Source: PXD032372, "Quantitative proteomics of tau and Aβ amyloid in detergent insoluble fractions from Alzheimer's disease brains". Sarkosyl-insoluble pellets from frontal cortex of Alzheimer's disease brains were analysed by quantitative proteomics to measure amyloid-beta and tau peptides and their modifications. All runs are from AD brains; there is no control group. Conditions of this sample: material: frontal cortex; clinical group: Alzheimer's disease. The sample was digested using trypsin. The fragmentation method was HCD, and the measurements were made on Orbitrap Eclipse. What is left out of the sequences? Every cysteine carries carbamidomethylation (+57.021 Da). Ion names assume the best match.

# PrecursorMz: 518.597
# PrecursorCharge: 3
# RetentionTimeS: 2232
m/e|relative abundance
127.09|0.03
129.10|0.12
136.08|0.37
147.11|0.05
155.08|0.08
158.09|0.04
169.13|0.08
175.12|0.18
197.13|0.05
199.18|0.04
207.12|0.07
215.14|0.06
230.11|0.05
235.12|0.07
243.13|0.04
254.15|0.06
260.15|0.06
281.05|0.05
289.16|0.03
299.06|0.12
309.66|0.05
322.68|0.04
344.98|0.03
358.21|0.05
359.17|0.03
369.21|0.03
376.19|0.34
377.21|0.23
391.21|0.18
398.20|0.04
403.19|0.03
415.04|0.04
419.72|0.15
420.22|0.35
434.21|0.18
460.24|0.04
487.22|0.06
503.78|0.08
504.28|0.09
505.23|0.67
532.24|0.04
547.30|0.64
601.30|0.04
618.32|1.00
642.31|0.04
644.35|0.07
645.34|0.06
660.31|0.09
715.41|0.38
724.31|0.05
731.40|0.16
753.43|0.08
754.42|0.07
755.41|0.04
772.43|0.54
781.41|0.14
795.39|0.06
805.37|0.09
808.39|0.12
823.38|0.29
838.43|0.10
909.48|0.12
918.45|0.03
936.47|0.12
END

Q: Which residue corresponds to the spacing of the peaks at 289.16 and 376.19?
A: The distance between the peaks is 87.03, which fits the residue mass of serine (S), 87.03.

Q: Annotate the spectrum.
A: 136.08 is imm. Y | 158.09 is y1-NH3 | 175.12 is y1 | 215.14 is int. LE-CO | 235.12 is b4-NH3²⁺ | 243.13 is int. LE | 289.16 is y2 | 309.66 is y5²⁺ | 359.17 is y3-NH3 | 376.19 is y3 | 403.19 is b7-H2O²⁺ | 487.22 is y4-H2O | 505.23 is y4 | 601.30 is y5-NH3 | 618.32 is y5 | 642.31 is b6-H2O | 660.31 is b6 | 731.40 is y6 | 795.39 is a7 | 805.37 is b7-H2O | 823.38 is b7 | 918.45 is b8-H2O | 936.47 is b8

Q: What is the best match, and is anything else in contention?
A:
* VKEESSYILESNR (98%)

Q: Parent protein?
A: Protein RUFY3 (RUFY3, Q7L099), residues 316 to 328.

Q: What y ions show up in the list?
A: y1, y2, y3, y4, y5 and y6.

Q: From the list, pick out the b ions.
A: b6, b7 and b8.